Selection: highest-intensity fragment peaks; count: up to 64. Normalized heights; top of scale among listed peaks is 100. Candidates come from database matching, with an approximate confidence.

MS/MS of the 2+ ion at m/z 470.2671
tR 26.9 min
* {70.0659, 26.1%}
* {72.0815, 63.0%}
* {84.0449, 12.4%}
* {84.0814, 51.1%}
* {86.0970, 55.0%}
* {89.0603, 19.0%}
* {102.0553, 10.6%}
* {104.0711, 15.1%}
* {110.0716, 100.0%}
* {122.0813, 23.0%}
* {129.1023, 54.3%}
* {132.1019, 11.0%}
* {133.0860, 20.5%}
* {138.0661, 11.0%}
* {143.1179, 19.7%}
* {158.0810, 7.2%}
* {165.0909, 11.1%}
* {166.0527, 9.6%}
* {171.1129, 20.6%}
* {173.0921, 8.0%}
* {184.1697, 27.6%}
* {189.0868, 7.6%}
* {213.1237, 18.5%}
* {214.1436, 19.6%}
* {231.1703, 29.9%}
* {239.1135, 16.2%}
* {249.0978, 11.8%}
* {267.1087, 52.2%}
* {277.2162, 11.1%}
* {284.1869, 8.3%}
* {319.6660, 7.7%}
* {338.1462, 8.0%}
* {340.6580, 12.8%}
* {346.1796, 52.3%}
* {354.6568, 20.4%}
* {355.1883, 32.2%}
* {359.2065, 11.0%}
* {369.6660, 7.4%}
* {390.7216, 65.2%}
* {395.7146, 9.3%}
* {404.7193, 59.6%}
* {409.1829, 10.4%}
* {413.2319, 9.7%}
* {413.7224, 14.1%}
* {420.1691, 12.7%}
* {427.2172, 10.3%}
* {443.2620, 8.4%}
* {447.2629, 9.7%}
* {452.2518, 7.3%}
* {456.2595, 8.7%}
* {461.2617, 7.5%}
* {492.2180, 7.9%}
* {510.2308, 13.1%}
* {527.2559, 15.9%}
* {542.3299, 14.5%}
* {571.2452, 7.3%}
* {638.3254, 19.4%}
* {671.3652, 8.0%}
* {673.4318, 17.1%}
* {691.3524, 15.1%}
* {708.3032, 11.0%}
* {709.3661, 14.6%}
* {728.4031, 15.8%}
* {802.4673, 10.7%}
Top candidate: HEAATKAVL
ID confidence: near certain
Mods: none | Elemental formula: C41H70N12O13 | Theoretical neutral mass: 938.5185 Da | Matched intensity: 56% | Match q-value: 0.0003 | Residues the ladder does not order: none
Ion assignments: immonium V 72.08; immonium E-H2O 84.04; immonium K-NH3 84.08; immonium L/I 86.10; immonium E 102.06; immonium H 110.07; y1 132.10; int AV-CO 143.12; int AV 171.11; int AT 173.09; y2 231.17; a2 239.11; b2-H2O 249.10; b2 267.11; b6++ 319.67; b3 338.15; b7-H2O++ 346.18; b7++ 355.19; b8-H2O++ 395.71; b8++ 404.72; b4 409.18; parent-H2O++ 461.26; b5-H2O 492.22; b5 510.23; b6 638.33; b7-H2O 691.35; b7 709.37; y8 802.47

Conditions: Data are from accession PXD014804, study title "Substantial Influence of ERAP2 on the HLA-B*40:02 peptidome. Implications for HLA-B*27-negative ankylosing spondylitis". The specimen is from Homo sapiens. Conditions of this sample: strain: HMy2.C1R transfected with HLA-B*40:02; material: B lymphoblastoid cells; extract: HLA class I-bound peptides (W6/32 immunoaffinity, acid elution). No protease was added before measurement. Mass spectrometer Q Exactive, fragmentation HCD.